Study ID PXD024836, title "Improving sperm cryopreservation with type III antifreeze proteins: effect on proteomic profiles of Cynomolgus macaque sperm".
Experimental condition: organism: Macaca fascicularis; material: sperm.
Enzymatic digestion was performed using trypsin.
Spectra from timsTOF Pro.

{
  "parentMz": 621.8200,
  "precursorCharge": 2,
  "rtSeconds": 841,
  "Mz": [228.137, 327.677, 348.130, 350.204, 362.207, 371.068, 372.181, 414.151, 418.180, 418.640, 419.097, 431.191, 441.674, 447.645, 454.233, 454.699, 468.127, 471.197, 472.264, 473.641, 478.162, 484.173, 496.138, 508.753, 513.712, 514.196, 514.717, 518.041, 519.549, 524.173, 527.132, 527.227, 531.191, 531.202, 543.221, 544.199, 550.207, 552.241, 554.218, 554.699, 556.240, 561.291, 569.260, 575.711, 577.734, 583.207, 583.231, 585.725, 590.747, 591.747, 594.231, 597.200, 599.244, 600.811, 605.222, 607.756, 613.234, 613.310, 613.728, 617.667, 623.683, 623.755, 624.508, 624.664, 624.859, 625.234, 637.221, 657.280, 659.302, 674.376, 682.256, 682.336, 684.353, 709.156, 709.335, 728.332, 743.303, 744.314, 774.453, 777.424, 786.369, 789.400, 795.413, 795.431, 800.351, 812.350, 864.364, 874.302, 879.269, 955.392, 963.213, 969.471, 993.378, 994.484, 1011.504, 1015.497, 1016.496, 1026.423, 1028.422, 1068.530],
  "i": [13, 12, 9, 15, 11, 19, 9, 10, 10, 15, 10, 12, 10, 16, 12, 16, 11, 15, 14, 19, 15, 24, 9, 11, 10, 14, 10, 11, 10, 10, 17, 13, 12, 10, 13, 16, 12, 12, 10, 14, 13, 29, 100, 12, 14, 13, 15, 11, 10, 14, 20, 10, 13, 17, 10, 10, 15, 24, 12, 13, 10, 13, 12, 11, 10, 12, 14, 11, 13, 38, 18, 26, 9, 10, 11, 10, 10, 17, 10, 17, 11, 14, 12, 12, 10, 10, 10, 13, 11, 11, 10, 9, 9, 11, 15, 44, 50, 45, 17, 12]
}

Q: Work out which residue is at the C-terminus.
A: R = arginine.

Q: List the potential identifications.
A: {"ARPEDIISEGR": 0.99}

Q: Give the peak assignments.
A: y4-17 = 431.191, b4 = 454.233, b5-17 = 552.241, y5 = 561.291, b5 = 569.260, prec-17^2 = 613.310, y6 = 674.376, b6 = 682.336, b7-18 = 777.424, y7 = 789.400, b7 = 795.431, b9-17 = 994.484, b9 = 1011.504, y9 = 1015.497, y9 M+1 = 1016.496, b10 = 1068.530

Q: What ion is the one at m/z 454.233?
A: m/z 454.233 represents b4, namely the first 4 residues (ARPE), charge 1+.

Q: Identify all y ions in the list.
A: y5, y6, y7 and y9.

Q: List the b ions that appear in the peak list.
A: b4, b5, b6, b7, b9 and b10.